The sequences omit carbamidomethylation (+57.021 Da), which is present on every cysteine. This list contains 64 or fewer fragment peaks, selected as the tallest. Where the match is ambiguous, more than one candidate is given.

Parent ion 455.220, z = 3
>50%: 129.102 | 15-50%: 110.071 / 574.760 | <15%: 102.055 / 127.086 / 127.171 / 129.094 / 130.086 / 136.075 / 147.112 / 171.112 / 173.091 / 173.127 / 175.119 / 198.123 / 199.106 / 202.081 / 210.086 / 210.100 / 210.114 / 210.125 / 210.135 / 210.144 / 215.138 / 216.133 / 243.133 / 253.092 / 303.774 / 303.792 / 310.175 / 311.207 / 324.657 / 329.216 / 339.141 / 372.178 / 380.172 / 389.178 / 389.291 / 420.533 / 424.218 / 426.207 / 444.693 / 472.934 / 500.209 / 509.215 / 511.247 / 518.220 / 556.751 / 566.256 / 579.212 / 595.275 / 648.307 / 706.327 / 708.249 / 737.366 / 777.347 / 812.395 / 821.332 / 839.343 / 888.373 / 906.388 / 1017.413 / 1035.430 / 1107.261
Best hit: SKLEEEHSNYK (near certain)
PTMs: none; Chemical formula: C58H90N16O22; Monoisotopic mass: 1362.6416 Da; Matched intensity: 78%; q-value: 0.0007; Protein match: Rootletin-like isoform X1 (LOC116290534, A0A6P8HCS5); Residues: 172-182; Measured neutral mass: 1362.638 Da; Residues the ladder does not order: none
Peak assignments: 102.055 is imm E | 110.071 is imm H | 129.102 is y(1)-H2O+ | 130.086 is y(1)-NH3+ | 136.075 is imm Y | 147.112 is y(1)+ | 198.123 is b(2)-H2O+ | 199.106 is b(2)-NH3+ | 202.081 is internal SN | 215.138 is internal LE-CO | 216.133 is b(2)+ | 243.133 is internal LE | 310.175 is y(2)+ | 311.207 is b(3)-H2O+ | 324.657 is y(5)++ | 329.216 is b(3)+ | 339.141 is internal HSN | 380.172 is y(6)-H2O++ | 389.178 is y(6)++ | 424.218 is y(3)+ | 426.207 is y(10)+++ | 444.693 is y(7)-H2O++ | 509.215 is y(8)-H2O++ | 511.247 is y(4)+ | 518.220 is y(8)++ | 574.760 is y(9)++ | 648.307 is y(5)+ | 777.347 is y(6)+ | 888.373 is y(7)-H2O+ | 906.388 is y(7)+ | 1017.413 is y(8)-H2O+ | 1035.430 is y(8)+

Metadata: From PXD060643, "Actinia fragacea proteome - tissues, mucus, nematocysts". Source species: Actinia fragacea. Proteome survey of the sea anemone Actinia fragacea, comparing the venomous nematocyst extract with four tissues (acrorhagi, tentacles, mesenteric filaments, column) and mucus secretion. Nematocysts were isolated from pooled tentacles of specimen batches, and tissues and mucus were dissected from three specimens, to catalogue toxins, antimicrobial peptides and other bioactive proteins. The sample: extract: SDT buffer protein extract, trypsin digest. Digestion was done with trypsin. MS instrument: Q Exactive HF | fragmentation: HCD.